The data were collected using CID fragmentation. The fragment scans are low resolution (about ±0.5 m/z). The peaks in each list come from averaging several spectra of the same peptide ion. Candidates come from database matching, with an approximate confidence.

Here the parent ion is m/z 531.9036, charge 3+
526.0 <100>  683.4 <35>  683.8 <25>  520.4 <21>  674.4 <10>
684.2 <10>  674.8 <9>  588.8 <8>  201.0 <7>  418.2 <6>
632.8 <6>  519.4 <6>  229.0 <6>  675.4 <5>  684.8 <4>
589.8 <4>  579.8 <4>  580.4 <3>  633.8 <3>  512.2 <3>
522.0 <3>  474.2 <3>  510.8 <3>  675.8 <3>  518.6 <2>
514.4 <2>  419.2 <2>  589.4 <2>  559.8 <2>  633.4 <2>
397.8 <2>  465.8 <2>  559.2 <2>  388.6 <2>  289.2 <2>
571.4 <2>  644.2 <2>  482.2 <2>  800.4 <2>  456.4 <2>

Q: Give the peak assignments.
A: 289.2: y2; 418.2: y3; 519.4: y4; 397.8: y6 2+; 559.2: y9 2+; 632.8: y10 2+; 683.4: y11 2+; 229.0: b2; 800.4: b7; 474.2: b8 2+; 588.8: b10 2+; 674.4: y11-H2O 2+; 526.0: p-H2O 3+; 419.2: y3 M+1

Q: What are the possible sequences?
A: DLTFHGEM[+15.9949]QTENR (0.99)

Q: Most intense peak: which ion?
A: m/z: 526.0 | Ion: p-H2O 3+ | Description: the whole peptide after loss of water

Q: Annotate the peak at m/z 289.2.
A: Ion y2 is the peak at m/z 289.2: the last 2 residues (NR), charge 1+.

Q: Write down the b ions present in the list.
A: b2, b7, b8 and b10.